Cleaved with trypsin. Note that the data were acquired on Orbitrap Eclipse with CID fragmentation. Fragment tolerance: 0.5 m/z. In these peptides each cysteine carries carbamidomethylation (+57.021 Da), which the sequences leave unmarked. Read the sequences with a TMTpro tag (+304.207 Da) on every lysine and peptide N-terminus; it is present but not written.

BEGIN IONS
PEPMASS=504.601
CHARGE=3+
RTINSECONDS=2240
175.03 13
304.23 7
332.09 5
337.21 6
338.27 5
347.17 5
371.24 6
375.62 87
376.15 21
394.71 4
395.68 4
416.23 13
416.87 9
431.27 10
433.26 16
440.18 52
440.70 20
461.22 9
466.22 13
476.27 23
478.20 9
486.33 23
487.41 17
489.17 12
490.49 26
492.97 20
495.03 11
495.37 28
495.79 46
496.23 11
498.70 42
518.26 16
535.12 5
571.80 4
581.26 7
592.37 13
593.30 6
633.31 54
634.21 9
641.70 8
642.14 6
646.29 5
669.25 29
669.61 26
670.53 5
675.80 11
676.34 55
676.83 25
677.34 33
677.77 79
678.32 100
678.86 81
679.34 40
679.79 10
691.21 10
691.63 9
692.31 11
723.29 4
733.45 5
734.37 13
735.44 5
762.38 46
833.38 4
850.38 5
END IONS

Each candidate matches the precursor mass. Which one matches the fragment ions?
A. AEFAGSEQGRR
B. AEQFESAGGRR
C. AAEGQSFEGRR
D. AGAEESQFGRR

Selected: D, AGAEESQFGRR. b and y ions with a match: 5 for A, 5 for B, 5 for C and 10 for D.

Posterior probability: 0.99
Labelled peaks: y1 = 175.03, y5²⁺ = 332.09, y3-NH3 = 371.24, y6²⁺ = 375.62, b1 = 376.15, b6-H2O²⁺ or b2-NH3 = 416.23, b2 = 433.26, y7²⁺ = 440.18, a3 = 476.27, b3-H2O = 486.33, b7²⁺ = 489.17, precursor-H2O³⁺ = 498.70, y4-NH3 = 518.26, y4 = 535.12, b4 = 633.31, b4+i = 634.21, y5-NH3 = 646.29, b10²⁺ = 669.25, y6-NH3 = 733.45, b5 = 762.38